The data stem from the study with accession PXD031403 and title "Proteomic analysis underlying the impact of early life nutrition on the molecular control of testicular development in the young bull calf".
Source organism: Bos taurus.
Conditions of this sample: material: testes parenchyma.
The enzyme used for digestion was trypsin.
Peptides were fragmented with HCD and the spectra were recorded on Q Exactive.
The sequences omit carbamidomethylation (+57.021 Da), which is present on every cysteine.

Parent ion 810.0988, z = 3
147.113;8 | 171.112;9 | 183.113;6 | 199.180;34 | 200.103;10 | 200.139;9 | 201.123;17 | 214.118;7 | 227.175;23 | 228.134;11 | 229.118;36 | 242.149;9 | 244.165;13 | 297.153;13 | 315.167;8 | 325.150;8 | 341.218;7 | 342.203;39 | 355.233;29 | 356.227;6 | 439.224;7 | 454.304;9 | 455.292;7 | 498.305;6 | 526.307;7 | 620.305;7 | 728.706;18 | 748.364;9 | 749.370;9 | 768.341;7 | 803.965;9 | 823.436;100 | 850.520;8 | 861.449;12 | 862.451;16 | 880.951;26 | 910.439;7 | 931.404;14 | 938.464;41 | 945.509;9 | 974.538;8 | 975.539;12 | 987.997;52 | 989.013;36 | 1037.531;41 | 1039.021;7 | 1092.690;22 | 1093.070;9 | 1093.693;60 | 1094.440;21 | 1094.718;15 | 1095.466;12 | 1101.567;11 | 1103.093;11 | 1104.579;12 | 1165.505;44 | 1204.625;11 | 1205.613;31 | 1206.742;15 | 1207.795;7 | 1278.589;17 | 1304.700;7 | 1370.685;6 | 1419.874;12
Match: LLQVVDDPQALATFLRDEQTR, 90%
Formula: C106H174N30O35 | Monoisotopic mass: 2427.2758 Da | Share of listed intensity explained: 35% | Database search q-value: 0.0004 | Protein: Glutamate-rich WD repeat-containing protein 1 (GRWD1, Q1JQD2) | Position in protein: 183-203 | Taxon: Bos taurus
Ions assigned: a2 at 199.180 | b2 at 227.175 | PQA internal at 297.153 | LQV internal at 341.218 | b3 at 355.233 | b4 at 454.304 | y14^2 at 823.436 | y15^2 at 880.951 | y16^2 at 938.464 | y17^2 at 987.997 | y18^2 at 1037.531 | y19^2 at 1101.567
Further peaks fit a co-eluting peptide: DLLIAYYDVDYEK/2 at m/z 810.39, with y1 at 147.113 | b2 at 229.118 | b3 at 342.203 | y6 at 768.341 | y7 at 931.404 | y9 at 1165.505 | y10 at 1278.589